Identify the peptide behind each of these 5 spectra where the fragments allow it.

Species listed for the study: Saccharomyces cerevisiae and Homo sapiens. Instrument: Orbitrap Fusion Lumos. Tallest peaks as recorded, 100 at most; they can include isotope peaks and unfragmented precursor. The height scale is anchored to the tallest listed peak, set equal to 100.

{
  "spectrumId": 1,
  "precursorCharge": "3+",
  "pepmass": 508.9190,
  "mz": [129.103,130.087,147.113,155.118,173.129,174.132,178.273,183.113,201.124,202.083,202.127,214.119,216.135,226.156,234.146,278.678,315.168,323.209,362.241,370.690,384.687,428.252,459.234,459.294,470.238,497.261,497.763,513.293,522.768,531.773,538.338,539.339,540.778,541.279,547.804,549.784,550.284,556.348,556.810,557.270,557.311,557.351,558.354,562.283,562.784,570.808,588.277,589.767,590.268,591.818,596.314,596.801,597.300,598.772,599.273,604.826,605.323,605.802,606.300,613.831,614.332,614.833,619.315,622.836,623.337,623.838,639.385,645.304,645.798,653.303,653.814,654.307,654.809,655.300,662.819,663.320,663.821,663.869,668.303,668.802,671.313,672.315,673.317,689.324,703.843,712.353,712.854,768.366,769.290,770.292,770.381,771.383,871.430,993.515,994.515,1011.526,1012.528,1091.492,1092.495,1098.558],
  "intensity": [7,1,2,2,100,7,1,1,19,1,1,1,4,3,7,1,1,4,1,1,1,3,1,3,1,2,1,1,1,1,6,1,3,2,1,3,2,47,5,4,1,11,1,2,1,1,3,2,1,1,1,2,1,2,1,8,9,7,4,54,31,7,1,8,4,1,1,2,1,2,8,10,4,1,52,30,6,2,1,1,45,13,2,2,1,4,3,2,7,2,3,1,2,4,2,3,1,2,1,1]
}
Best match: TVNSTRET[+79.9663]PPKSK
Posterior probability: 80%
Competing matches: TVNST[+79.9663]RETPPKSK (confidence 20%)
Interpreted peaks (top candidate):
ion	m/z
y1	147.11
y2	234.15
y3	362.24
y4	459.29
y5	556.35
y5 2+	278.68
y9 2+	562.28
y10 2+	605.80
y11 2+	662.82
y12 2+	712.35
b2	201.12
b3	315.17
y1-H2O	129.10
y1-NH3	130.09
y2-H2O	216.14
y5-H2O	538.34
y6-H3PO4	639.39
y9-H3PO4 2+	513.29
y10-H3PO4 2+	556.81
y11-H3PO4 2+	613.83
y11-H2O 2+	653.81
y11-NH3 2+	654.31
y12-NH3 2+	703.84
b2-H2O	183.11
b7-H2O	770.38
b8-H3PO4	871.43
a2	173.13
internal-NS	202.08
internal-VN	214.12
internal-PK	226.16
internal-PPK	323.21
internal-NSTR	459.23
a2 isotope	174.13
b2 isotope	202.13
y5-H2O isotope	539.34
y10-H3PO4 2+ isotope	557.31
y9 2+ isotope	562.78
y10 2+ isotope	606.30
y11-H3PO4 2+ isotope	614.33
y11-H3PO4 2+ 2nd isotope	614.83
y11-NH3 2+ isotope	654.81
y11-NH3 2+ 2nd isotope	655.30
y11 2+ isotope	663.32
y11 2+ 2nd isotope	663.82
y12 2+ isotope	712.85
b7-H2O isotope	771.38

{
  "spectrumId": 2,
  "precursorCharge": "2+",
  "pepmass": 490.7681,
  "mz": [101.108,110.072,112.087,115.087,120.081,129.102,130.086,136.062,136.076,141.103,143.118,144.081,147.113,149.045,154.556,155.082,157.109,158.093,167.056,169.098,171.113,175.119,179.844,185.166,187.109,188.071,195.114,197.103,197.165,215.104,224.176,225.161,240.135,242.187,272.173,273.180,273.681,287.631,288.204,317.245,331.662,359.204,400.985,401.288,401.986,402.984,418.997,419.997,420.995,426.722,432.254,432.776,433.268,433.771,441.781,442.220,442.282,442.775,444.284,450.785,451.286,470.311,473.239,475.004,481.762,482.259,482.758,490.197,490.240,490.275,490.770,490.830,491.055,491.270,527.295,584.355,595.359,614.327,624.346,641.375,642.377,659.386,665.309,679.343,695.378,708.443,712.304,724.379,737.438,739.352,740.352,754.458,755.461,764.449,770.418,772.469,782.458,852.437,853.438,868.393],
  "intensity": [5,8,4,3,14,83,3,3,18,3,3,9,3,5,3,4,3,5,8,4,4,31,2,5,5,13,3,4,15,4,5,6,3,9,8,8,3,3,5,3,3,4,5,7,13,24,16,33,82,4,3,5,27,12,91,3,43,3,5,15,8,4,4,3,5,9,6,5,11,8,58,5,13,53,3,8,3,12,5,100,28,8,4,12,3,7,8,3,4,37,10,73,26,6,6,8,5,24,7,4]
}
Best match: KLGNS[+79.9663]LLR
Posterior probability: 99%
Competing matches: none in contention
Calculated mass: 979.5216 Da
Interpreted peaks:
ion	m/z
y1	175.12
y2	288.20
y3	401.29
y6	739.35
y7	852.44
y7 2+	426.72
b2	242.19
y1-H2O	157.11
y1-NH3	158.09
y4-H3PO4	470.31
y5-H3PO4	584.36
y5-NH3	665.31
y6-H3PO4	641.38
y7-H3PO4	754.46
b2-H2O	224.18
b2-NH3	225.16
b6-H3PO4	595.36
b7-H3PO4	708.44
a1	101.11
precursor-H3PO4 2+	441.78
precursor-H2O 2+	481.76
precursor-NH3 2+	482.26
precursor 2+	490.77
internal-LG-CO	143.12
internal-LG	171.11
immonium R-NH3	112.09
precursor-H3PO4 2+ isotope	442.28
precursor-NH3 2+ isotope	482.76
precursor 2+ isotope	491.27
y6-H3PO4 isotope	642.38
y6 isotope	740.35
y7-H3PO4 isotope	755.46
y7 isotope	853.44

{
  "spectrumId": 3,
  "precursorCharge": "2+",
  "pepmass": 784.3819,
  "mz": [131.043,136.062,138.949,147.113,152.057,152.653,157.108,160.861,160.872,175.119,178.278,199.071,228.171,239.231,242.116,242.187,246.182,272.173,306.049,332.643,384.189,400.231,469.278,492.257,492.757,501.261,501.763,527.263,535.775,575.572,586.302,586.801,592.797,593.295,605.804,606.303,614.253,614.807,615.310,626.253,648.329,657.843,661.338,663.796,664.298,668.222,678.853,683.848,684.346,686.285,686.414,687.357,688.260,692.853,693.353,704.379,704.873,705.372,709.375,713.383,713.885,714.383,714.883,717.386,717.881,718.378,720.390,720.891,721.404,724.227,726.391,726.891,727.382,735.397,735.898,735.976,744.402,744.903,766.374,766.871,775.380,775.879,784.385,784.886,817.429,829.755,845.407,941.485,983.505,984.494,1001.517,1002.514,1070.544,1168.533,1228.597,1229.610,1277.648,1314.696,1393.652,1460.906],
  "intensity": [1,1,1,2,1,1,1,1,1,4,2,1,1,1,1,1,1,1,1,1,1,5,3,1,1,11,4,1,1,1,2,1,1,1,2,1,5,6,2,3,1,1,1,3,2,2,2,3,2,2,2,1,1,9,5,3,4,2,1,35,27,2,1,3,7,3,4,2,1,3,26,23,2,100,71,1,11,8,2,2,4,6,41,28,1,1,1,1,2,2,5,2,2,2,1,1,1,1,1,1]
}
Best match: LKGTS[+79.9663]PSSSSRPQR
Posterior probability: 98%
Competing matches: none in contention
Calculated mass: 1566.7515 Da
Interpreted peaks:
ion	m/z
y1	175.12
y3	400.23
y7	817.43
y9	1001.52
y9 2+	501.26
y12 2+	663.80
b2	242.19
b11	1168.53
b13	1393.65
y1-H2O	157.11
y9-H2O	983.51
y9-NH3	984.49
y9-H2O 2+	492.26
y11-H3PO4 2+	586.30
y12-H3PO4	1228.60
y12-H3PO4 2+	614.81
y13-H3PO4 2+	678.85
b5-H3PO4	469.28
precursor-H3PO4 2+	735.40
precursor-H2O 2+	775.38
precursor-NH3 2+	775.88
precursor 2+	784.39
y9 2+ isotope	501.76
y11-H3PO4 2+ isotope	586.80
y12-H3PO4 2+ isotope	615.31
y12 2+ isotope	664.30
precursor-H3PO4 2+ isotope	735.90
precursor 2+ isotope	784.89
y9 isotope	1002.51
y12-H3PO4 isotope	1229.61

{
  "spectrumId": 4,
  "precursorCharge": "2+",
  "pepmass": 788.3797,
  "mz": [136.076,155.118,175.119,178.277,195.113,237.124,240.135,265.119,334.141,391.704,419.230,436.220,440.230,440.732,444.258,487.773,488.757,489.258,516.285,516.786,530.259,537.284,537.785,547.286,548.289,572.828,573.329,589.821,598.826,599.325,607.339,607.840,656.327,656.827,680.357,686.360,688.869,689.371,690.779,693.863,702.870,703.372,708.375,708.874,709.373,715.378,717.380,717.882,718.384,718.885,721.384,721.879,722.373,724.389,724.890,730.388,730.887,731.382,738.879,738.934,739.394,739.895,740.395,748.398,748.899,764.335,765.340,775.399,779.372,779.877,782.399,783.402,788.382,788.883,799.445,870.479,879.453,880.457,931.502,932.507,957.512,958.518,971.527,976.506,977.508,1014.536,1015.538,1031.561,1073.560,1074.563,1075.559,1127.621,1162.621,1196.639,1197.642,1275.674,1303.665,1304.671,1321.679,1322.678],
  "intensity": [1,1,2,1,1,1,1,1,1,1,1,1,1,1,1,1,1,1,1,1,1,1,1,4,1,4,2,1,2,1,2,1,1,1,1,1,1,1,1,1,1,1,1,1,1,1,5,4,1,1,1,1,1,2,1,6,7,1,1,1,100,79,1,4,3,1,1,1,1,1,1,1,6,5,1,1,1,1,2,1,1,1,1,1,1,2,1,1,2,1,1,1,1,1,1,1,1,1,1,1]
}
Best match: unidentified

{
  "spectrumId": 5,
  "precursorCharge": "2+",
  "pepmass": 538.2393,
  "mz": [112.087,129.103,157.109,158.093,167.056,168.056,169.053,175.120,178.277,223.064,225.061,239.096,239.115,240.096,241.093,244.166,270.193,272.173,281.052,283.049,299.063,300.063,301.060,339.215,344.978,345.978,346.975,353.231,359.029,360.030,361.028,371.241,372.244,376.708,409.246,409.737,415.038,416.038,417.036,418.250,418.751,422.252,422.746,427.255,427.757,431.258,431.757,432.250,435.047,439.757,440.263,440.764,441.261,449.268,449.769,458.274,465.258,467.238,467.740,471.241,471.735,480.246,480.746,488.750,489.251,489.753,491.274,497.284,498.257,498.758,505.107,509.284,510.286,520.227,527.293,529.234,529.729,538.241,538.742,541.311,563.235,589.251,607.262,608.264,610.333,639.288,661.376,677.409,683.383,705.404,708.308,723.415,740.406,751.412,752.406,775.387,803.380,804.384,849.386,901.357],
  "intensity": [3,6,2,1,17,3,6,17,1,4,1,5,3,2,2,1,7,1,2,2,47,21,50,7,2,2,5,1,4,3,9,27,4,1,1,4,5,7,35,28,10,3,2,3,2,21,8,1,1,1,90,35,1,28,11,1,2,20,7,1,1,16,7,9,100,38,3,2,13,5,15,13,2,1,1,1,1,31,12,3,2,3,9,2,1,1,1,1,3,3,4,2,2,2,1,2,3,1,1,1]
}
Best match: RLS[+79.9663]TS[+79.9663]PVR
Posterior probability: 55%
Competing matches: RLS[+79.9663]T[+79.9663]SPVR (confidence 45%)
Interpreted peaks (top candidate):
ion	m/z
y1	175.12
y3	371.24
y5	639.29
b2	270.19
b7	901.36
y1-H2O	157.11
y1-NH3	158.09
y3-H2O	353.23
y5-H3PO4	541.31
y6-H3PO4	708.31
b3-H3PO4	339.22
b4-H3PO4	440.26
b4-H2O	520.23
b5-H3PO4	607.26
b7-H3PO4	803.38
precursor-H3PO4 2+	489.25
precursor-H2O 2+	529.23
precursor-NH3 2+	529.73
precursor 2+	538.24
immonium R-NH3	112.09
y3 isotope	372.24
b4-H3PO4 isotope	441.26
precursor-H3PO4 2+ isotope	489.75
precursor 2+ isotope	538.74
b5-H3PO4 isotope	608.26
b7-H3PO4 isotope	804.38